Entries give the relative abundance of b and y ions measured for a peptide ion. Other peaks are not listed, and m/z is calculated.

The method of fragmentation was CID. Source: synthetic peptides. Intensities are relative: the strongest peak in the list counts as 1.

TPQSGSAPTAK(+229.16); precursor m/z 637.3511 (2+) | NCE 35
m/z 199.11, intensità 0.020 b2
m/z 327.17, intensità 0.020 b3
m/z 358.73, intensità 0.020 y5^2
m/z 376.28, intensità 0.120 y1
m/z 402.24, intensità 0.010 y6^2
m/z 414.20, intensità 0.070 b4
m/z 430.76, intensità 0.030 y7^2
m/z 447.31, intensità 0.100 y2
m/z 471.22, intensità 0.050 b5
m/z 474.27, intensità 0.030 y8^2
m/z 538.30, intensità 0.150 y9^2
m/z 548.36, intensità 0.060 y3
m/z 558.25, intensità 0.140 b6
m/z 586.83, intensità 0.110 y10^2
m/z 645.41, intensità 1.000 y4
m/z 716.45, intensità 0.210 y5
m/z 726.34, intensità 0.010 b8
m/z 803.48, intensità 0.140 y6
m/z 827.39, intensità 0.010 b9
m/z 860.50, intensità 0.150 y7
m/z 898.43, intensità 0.030 b10
m/z 947.54, intensità 0.190 y8
m/z 1075.59, intensità 0.040 y9

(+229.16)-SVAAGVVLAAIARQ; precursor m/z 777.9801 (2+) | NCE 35
m/z 317.20, intensità 0.140 b1
m/z 374.21, intensità 0.030 y3
m/z 416.27, intensità 0.160 b2
m/z 470.80, intensità 0.010 y9^2
m/z 487.31, intensità 0.300 b3
m/z 499.31, intensità 0.150 y10^2
m/z 534.83, intensità 0.050 y11^2
m/z 558.34, intensità 0.250 b4
m/z 615.37, intensità 0.220 b5
m/z 619.88, intensità 0.020 y13^2
m/z 629.37, intensità 0.120 y6
m/z 704.95, intensità 0.800 b13^2
m/z 714.43, intensità 1.000 b6
m/z 742.46, intensità 0.180 y7
m/z 813.50, intensità 0.250 b7
m/z 841.53, intensità 0.240 y8
m/z 926.59, intensità 0.140 b8
m/z 940.59, intensità 0.090 y9
m/z 997.62, intensità 0.460 b9
m/z 1068.66, intensità 0.370 b10
m/z 1139.69, intensità 0.350 y12
m/z 1181.75, intensità 0.040 b11
m/z 1238.76, intensità 0.130 y13
m/z 1252.78, intensità 0.040 b12
m/z 1408.88, intensità 0.010 b13

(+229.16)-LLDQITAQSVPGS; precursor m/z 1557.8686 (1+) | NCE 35
m/z 571.37, intensità 0.375 b3
m/z 699.42, intensità 0.219 b4
m/z 812.51, intensità 0.375 b5
m/z 913.56, intensità 0.250 b6
m/z 984.59, intensità 0.406 b7
m/z 1112.65, intensità 1.000 b8
m/z 1199.68, intensità 0.688 b9
m/z 1298.75, intensità 0.969 b10
m/z 1395.80, intensità 0.031 b11
m/z 1452.83, intensità 0.094 b12

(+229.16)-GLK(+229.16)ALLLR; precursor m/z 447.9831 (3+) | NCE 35
m/z 175.12, intensità 0.260 y1
m/z 287.19, intensità 0.020 b1
m/z 288.20, intensità 0.020 y2
m/z 379.27, intensità 0.090 b3^2
m/z 400.28, intensità 0.050 b2
m/z 401.29, intensità 0.040 y3
m/z 414.79, intensità 0.270 b4^2
m/z 471.33, intensità 0.610 b5^2
m/z 471.84, intensità 0.350 y6^2
m/z 514.37, intensità 0.070 y4
m/z 527.87, intensità 1.000 b6^2
m/z 528.38, intensità 0.760 y7^2
m/z 584.42, intensità 0.960 b7^2
m/z 585.41, intensità 0.180 y5

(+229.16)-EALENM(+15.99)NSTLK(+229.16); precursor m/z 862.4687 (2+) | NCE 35
m/z 359.21, intensità 0.545 b1
m/z 376.28, intensità 0.909 y1
m/z 430.25, intensità 0.273 b2
m/z 489.36, intensità 0.364 y2
m/z 543.33, intensità 0.545 b3
m/z 590.41, intensità 0.091 y3
m/z 591.31, intensità 0.182 y8^2
m/z 647.85, intensità 0.091 y9^2
m/z 672.38, intensità 1.000 b4
m/z 677.44, intensità 0.182 y4
m/z 786.42, intensità 0.273 b5
m/z 791.48, intensità 0.273 y5
m/z 938.52, intensità 0.091 y6
m/z 1047.50, intensità 0.091 b7
m/z 1052.56, intensità 0.636 y7
m/z 1181.60, intensità 0.182 y8
m/z 1235.58, intensità 0.182 b9
m/z 1294.69, intensità 0.091 y9
m/z 1348.66, intensità 0.182 b10
m/z 1365.72, intensità 0.273 y10

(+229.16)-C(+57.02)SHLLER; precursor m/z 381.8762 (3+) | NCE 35
m/z 152.58, intensità 0.060 y2^2
m/z 175.12, intensità 0.210 y1
m/z 265.67, intensità 0.060 y4^2
m/z 304.16, intensità 0.250 y2
m/z 307.65, intensità 0.950 b3^2
m/z 334.20, intensità 0.120 y5^2
m/z 364.19, intensità 0.600 b4^2
m/z 377.71, intensità 0.010 y6^2
m/z 390.20, intensità 0.070 b1
m/z 417.25, intensità 1.000 y3
m/z 420.73, intensità 0.120 b5^2
m/z 477.23, intensità 0.220 b2
m/z 485.25, intensità 0.240 b6^2
m/z 530.33, intensità 0.920 y4
m/z 614.29, intensità 0.370 b3
m/z 727.38, intensità 0.020 b4
m/z 754.42, intensità 0.010 y6

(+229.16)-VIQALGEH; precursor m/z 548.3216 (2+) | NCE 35
m/z 156.08, intensità 0.090 y1
m/z 285.12, intensità 0.030 y2
m/z 327.66, intensità 0.010 y6^2
m/z 329.24, intensità 0.080 b1
m/z 342.14, intensità 0.200 y3
m/z 442.32, intensità 0.080 b2
m/z 455.22, intensità 0.100 y4
m/z 526.26, intensità 0.180 y5
m/z 570.38, intensità 0.100 b3
m/z 641.42, intensità 0.250 b4
m/z 654.32, intensità 0.030 y6
m/z 754.50, intensità 0.400 b5
m/z 767.40, intensità 0.050 y7
m/z 811.52, intensità 0.230 b6
m/z 940.57, intensità 1.000 b7

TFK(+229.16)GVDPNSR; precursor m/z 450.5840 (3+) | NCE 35
m/z 175.12, intensità 0.180 y1
m/z 237.13, intensità 0.050 y4^2
m/z 249.12, intensità 0.140 b2
m/z 262.15, intensità 0.020 y2
m/z 294.64, intensità 0.080 y5^2
m/z 303.69, intensità 0.190 b3^2
m/z 332.21, intensità 0.070 b4^2
m/z 344.17, intensità 0.100 y6^2
m/z 372.69, intensità 0.410 y7^2
m/z 376.19, intensità 0.050 y3
m/z 381.74, intensità 0.620 b5^2
m/z 439.25, intensità 0.850 b6^2
m/z 473.25, intensità 0.510 y4
m/z 487.78, intensità 0.040 b7^2
m/z 544.80, intensità 0.030 b8^2
m/z 551.31, intensità 0.750 y8^2
m/z 588.27, intensità 1.000 y5
m/z 606.38, intensità 0.070 b3
m/z 624.85, intensità 0.040 y9^2
m/z 663.40, intensità 0.020 b4
m/z 687.34, intensità 0.050 y6
m/z 744.36, intensità 0.150 y7
m/z 762.47, intensità 0.010 b5